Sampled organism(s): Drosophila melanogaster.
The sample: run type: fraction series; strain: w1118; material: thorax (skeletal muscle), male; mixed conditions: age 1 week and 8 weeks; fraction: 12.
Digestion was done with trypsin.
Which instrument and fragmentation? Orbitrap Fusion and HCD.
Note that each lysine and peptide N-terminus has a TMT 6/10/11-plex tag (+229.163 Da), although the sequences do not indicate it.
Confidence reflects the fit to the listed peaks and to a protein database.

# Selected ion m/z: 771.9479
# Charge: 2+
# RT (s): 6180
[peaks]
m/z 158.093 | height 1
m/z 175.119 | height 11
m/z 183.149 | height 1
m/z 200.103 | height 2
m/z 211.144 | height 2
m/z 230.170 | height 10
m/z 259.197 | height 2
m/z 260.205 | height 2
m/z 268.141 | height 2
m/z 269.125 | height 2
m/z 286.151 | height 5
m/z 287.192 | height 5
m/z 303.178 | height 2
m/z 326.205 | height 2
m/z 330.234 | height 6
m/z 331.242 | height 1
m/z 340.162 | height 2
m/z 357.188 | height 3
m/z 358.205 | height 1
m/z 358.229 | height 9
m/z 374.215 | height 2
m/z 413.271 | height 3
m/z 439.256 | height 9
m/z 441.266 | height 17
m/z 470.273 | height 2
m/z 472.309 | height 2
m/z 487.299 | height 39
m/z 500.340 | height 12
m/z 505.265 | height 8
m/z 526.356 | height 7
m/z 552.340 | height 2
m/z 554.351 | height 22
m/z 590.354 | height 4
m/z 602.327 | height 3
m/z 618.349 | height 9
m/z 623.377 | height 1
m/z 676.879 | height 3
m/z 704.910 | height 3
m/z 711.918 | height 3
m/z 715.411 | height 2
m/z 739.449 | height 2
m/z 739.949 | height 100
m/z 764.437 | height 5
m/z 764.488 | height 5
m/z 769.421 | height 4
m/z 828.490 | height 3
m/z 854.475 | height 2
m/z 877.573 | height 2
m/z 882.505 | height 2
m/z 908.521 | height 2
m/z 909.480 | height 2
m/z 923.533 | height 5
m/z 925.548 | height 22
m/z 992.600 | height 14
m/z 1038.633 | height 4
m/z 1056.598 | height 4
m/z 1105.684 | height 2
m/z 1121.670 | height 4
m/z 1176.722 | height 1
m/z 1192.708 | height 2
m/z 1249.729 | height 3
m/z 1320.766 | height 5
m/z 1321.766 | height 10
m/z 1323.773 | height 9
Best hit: GAM(ox)IPLLDLAQR - near certain
PTMs: oxidation on M3; Explained intensity: 77%; Bond coverage: 10 of 11; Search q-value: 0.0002; Stretches of unproven order: P5-L6
Fragment ions:
parent-CH4SO(2+)	739.95
y4	487.30
b4-CH4SO	554.35
y8	925.55
b3-CH4SO	441.27
b8-CH4SO	992.60
y1	175.12
cleaved tag	230.17
int(PLLD)	439.26
b2	358.23
b4	618.35
b3	505.27
a2	330.23
b6-CH4SO	764.49
b1	287.19
y2-NH3	286.15
b8	1056.60
y10-CH4SO	1121.67
y9	1038.63
a4	590.35
b6	828.49
y5	602.33
y3-NH3	357.19
b7-CH4SO	877.57
y3	374.22
y11-CH4SO	1192.71
b9-CH4SO	1105.68
y4-NH3	470.27
y8-NH3	908.52
y2	303.18
int(PLLDL)	552.34
a1	259.20
b10-CH4SO	1176.72
y6(2+)	358.21
y1-NH3	158.09
int(PLLDLA)	623.38